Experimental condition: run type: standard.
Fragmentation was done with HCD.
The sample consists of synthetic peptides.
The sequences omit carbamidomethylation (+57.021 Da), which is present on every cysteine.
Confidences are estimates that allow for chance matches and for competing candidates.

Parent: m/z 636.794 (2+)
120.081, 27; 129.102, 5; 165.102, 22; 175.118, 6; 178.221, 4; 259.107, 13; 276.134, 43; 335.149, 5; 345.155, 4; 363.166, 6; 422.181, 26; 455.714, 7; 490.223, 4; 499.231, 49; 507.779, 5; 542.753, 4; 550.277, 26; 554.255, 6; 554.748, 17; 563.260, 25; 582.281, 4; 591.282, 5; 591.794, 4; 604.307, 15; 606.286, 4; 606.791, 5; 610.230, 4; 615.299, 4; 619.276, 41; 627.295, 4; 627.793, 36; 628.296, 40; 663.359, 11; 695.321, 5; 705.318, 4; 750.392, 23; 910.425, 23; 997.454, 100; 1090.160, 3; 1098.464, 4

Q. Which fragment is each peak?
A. y1 175.118, y2 335.149, y3 422.181, y4 550.277, y5 663.359, y6 750.392, y7 910.425, y7++ 455.714, y8 997.454, y8++ 499.231, y9++ 563.260, b2 276.134, b3 363.166, b5 610.230, b9 1098.464, y8-H2O++ 490.223, y9-H2O++ 554.255, y9-NH3++ 554.748, b2-NH3 259.107, b3-H2O 345.155, precursor-H2O++ 627.793, imm F 120.081, precursor-H2O++ iso1 628.296

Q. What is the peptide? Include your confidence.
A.
1. FQSCSIKSCR 99%

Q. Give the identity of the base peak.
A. The m/z 997.454 peak is y8, meaning the last 8 residues (SCSIKSCR), charge 1+.

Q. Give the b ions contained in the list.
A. b2, b3, b5 and b9.